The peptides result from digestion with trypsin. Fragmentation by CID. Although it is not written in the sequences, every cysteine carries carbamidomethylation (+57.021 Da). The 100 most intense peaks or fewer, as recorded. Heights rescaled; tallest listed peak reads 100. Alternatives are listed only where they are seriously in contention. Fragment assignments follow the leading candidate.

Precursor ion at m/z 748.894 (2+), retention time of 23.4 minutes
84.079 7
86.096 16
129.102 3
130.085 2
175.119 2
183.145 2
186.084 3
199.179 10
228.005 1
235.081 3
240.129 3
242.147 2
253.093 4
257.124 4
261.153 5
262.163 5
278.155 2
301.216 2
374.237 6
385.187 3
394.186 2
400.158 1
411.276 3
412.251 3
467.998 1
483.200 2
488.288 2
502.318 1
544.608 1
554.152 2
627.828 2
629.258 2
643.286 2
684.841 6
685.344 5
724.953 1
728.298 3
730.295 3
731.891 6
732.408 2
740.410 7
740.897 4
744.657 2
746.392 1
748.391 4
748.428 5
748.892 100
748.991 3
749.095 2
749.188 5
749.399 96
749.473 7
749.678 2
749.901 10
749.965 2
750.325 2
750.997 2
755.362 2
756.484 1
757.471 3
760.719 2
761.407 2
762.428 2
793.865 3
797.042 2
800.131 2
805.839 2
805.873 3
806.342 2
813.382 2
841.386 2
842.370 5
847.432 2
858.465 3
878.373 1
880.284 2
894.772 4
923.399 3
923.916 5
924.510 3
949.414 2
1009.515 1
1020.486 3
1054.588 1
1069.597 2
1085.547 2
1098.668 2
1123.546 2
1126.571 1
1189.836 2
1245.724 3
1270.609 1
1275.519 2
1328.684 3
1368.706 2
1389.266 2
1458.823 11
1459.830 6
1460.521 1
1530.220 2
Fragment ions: 86.096 [L/I immonium], 129.102 [y1-H2O], 130.085 [y1-NH3], 199.179 [a2], 261.153 [y2], 374.237 [y3], 412.251 [b4], 488.288 [y4], 748.892 [p^2], 1009.515 [b9], 1085.547 [y9], 1123.546 [b10], 1270.609 [y11]
Peptide: ILGQEVAFININK with a calcium ion in place of two protons (+37.947 Da); the site is not settled, doubtful